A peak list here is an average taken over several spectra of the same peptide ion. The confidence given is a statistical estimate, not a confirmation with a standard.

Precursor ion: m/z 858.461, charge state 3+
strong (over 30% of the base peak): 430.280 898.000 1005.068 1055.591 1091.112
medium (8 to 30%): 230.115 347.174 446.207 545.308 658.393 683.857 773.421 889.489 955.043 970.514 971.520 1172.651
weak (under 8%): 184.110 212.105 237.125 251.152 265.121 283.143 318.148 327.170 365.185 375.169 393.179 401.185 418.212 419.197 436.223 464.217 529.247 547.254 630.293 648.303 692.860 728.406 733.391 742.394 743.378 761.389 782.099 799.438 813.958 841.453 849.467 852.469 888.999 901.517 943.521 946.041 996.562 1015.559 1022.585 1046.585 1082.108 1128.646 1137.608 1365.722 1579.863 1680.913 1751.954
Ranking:
- AGTYATTLPAGREGVINKDIN[Deamidated]GVVR (0.99)
Theoretical neutral mass: 2572.3609 Da | From protein: Ferrienterobactin receptor (fepA, P05825) | Residues: 236-260
Explained peaks: {"898.00": "y17++", "1055.59": "y20++", "1091.11": "y21++", "430.28": "y4", "1005.07": "y19++", "658.39": "y6", "889.49": "y17-NH3++", "230.12": "b3", "446.21": "b5-H2O", "545.31": "y5", "773.42": "y7", "1172.65": "y22++", "761.39": "b8-H2O", "375.17": "b4-H2O", "648.30": "b7-H2O", "547.25": "b6-H2O", "852.47": "precursor-H2O+++", "393.18": "b4", "1015.56": "y9", "365.19": "a4", "212.11": "b3-H2O", "849.47": "y16++", "889.00": "y17-H2O++", "1082.11": "y21-H2O++", "464.22": "b5", "1680.91": "y16-NH3", "436.22": "a5", "1046.59": "y20-H2O++", "996.56": "y19-NH3++", "237.13": "int TY-CO", "813.96": "y15++", "782.10": "y22+++", "901.52": "y8", "1128.65": "y10", "265.12": "int TY"}

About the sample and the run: The sample comes from Escherichia coli. Precursors were fragmented using HCD.